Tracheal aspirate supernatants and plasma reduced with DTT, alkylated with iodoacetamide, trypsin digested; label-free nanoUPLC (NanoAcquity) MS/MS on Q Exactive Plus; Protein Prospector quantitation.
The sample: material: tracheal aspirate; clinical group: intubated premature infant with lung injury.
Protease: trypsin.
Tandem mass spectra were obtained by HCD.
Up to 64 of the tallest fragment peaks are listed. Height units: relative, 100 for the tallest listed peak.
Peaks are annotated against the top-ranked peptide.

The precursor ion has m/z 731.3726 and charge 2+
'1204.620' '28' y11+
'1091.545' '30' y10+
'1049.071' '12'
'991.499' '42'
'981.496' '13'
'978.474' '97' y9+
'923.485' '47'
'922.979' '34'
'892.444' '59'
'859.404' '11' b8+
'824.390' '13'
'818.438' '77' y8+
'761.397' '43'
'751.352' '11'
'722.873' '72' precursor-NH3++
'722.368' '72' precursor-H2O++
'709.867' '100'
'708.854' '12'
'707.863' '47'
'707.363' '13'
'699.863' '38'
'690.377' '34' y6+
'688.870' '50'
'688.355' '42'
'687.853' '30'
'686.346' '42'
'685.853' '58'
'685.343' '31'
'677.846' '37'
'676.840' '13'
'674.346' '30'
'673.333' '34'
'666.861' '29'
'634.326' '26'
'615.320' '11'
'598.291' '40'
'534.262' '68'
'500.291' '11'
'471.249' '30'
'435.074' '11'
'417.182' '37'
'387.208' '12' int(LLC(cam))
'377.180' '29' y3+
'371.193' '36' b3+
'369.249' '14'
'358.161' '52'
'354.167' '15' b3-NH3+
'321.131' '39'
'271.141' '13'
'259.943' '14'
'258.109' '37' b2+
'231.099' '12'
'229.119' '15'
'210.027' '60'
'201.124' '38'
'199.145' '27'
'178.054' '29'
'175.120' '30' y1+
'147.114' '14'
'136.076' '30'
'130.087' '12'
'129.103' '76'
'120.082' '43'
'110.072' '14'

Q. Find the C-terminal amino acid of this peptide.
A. That is arginine (R).

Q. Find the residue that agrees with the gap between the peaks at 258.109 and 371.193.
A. Gap of 113.084 observed, consistent with residue mass 113.084 for leucine or isoleucine (L/I).

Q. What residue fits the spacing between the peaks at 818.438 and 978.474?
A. The residue mass of cysteine (C) with carbamidomethylation is 160.031, which matches the gap of 160.036.

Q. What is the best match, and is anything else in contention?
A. {"QELLC(cam)GASLISDR": 0.99}

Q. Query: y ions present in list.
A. y1, y3, y6, y8, y9, y10 and y11.

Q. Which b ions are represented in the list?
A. b2, b3 and b8.